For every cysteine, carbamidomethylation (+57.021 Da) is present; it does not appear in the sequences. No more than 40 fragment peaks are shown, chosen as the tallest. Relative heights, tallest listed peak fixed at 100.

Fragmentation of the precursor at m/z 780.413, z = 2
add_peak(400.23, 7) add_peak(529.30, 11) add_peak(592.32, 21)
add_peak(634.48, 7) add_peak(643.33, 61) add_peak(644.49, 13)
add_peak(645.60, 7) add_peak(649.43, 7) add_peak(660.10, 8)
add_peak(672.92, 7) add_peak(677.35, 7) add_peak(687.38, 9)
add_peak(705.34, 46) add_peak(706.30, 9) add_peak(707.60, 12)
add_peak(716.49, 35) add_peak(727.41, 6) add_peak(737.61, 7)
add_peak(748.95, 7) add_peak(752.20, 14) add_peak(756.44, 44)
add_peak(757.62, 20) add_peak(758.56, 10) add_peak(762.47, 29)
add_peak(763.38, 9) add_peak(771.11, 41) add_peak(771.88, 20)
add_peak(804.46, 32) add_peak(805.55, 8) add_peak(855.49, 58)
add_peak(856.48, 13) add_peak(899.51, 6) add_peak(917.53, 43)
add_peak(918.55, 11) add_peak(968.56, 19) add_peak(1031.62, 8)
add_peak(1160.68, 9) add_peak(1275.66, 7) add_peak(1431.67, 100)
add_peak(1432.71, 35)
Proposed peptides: no reliable match
Observed mass: 1558.811 Da

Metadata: The sample: run type: standard; material: synthetic tryptic peptide pool. The mass spectrometer used was Orbitrap Fusion ETD, with CID as the fragmentation method. Fragment m/z values are accurate only to about 0.5. The peptides are synthetic standards.